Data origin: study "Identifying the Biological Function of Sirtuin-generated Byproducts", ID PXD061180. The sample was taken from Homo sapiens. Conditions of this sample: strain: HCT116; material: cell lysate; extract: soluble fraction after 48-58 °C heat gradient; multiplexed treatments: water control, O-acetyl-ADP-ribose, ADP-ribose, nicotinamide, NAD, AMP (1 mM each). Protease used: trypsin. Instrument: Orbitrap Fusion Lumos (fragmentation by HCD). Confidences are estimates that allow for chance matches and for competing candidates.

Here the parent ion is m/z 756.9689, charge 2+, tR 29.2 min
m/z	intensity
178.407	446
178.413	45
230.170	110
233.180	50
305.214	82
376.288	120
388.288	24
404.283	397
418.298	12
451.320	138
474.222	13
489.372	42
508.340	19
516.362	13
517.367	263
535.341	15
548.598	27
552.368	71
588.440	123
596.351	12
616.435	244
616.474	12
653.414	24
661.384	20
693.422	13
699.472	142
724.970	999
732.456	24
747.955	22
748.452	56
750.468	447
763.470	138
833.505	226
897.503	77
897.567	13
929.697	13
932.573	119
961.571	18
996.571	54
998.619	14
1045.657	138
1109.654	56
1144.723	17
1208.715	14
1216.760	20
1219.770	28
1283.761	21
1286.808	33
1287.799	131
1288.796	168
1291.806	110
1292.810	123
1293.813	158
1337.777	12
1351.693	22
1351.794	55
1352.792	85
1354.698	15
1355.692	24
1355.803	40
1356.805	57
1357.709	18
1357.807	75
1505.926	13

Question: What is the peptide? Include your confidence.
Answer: (tmtpro)-VIVM(ox)PTTK(tmtpro) [confident, 99%]

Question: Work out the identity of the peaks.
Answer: 305.214 intact tag, 376.288 a(1), 404.283 b(1), 451.320 y(1), 489.372 a(2), 517.367 b(2), 535.341 y(2)-NH3, 552.368 y(2), 588.440 a(3), 616.435 b(3), 653.414 y(3), 699.472 b(4)-CH4SO, 724.970 precursor-CH4SO++, 732.456 y(4)-H2O, 748.452 precursor-NH3++, 750.468 y(4), 763.470 b(4), 833.505 y(5)-CH4SO, 897.503 y(5), 897.567 b(6)-CH4SO, 932.573 y(6)-CH4SO, 961.571 b(6), 996.571 y(6), 998.619 b(7)-CH4SO, 1045.657 y(7)-CH4SO, 1109.654 y(7)

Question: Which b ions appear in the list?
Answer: b1, b2, b3, b4 and b6.

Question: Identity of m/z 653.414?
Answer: The ion observed at m/z 653.414 is y(3). It represents the last 3 residues (TTK), charge 1+.

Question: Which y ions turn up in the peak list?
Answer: y1, y2, y3, y4, y5, y6 and y7.